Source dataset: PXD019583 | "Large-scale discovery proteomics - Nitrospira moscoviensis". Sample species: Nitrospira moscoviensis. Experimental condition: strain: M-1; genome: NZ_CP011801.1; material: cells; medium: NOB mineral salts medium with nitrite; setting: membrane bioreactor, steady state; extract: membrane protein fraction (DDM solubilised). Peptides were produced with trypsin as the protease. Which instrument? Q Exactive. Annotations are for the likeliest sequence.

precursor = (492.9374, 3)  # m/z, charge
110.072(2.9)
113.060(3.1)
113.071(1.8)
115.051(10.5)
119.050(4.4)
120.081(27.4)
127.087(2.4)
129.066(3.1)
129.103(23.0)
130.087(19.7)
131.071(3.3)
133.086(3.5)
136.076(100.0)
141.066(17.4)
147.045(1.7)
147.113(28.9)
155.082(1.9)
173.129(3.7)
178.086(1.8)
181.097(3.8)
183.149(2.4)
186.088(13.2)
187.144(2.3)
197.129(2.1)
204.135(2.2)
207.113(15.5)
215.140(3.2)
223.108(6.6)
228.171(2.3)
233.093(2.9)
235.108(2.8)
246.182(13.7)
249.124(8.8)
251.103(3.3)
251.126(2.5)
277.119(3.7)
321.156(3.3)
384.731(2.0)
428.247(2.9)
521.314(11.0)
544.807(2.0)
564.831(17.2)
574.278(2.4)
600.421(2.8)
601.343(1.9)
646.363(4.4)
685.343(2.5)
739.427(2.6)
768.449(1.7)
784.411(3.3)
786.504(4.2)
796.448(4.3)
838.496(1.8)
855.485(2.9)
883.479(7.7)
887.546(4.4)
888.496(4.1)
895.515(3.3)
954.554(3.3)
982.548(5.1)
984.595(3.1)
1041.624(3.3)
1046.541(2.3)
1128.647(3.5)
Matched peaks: b2 = 115.051 | internal GP-CO = 127.087 | internal GA = 129.066 | y1-H2O = 129.103 | y1-NH3 = 130.087 | immonium Y = 136.076 | y1 = 147.113 | internal GP = 155.082 | y3(2+) = 173.129 | b3 = 186.088 | internal AY-CO = 207.113 | internal YS-CO = 223.108 | y2-H2O = 228.171 | internal YS-H2O = 233.093 | internal AY = 235.108 | y2 = 246.182 | internal YS = 251.103 | y9(2+) = 521.314 | y10(2+) = 564.831 | y5 = 600.421 | y11(2+) = 646.363 | internal PTWRVV = 739.427 | y6 = 786.504 | y7 = 887.546 | y8 = 984.595 | y9 = 1041.624 | y10 = 1128.647
Ranked matches:
1) GGAYSGPTWRVVVK 99%
PTMs: none | Elemental formula: C68H105N19O18 | Error: +1.3 ppm | Matched intensity: 67% | Bond coverage: 11 of 13 | Protein: Putative Nitrite oxidoreductase, membrane subunit (NITMOv2_3624, A0A0K2GGE5) | Protein positions: 256-269 | Protein's organism: Nitrospira moscoviensis | Residues the ladder does not order: R10-V11